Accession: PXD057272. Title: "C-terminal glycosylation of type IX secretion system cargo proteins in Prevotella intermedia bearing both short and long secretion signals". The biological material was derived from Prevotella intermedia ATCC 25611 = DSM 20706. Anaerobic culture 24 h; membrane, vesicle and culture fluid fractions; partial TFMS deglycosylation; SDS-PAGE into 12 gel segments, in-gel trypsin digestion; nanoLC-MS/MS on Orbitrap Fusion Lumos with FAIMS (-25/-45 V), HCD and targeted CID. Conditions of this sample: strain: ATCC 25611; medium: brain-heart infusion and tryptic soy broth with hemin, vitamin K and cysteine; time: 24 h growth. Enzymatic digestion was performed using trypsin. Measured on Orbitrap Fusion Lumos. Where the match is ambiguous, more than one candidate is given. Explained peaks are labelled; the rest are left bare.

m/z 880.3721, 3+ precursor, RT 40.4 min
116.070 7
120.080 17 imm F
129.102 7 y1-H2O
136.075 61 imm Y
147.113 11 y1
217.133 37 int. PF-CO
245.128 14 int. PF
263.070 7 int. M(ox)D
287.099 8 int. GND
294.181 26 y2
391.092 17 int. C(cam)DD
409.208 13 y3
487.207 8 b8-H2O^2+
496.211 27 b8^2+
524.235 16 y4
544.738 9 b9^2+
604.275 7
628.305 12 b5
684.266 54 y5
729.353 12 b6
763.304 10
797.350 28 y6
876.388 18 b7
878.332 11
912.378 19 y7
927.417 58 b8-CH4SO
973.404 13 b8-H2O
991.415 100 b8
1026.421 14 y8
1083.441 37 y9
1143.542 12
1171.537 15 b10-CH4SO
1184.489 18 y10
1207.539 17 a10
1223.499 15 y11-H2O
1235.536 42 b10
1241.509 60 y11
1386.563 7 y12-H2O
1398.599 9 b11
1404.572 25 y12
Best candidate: IDRNETM(ox)DPFYGTGNDIC(cam)DDFK, probability 99%
PTMs: oxidation on M7 and carbamidomethylation on C18; Molecular formula: C111H163N29O42S2; Calculated monoisotopic mass: 2638.0952 Da; Precursor mass error: -0.3 ppm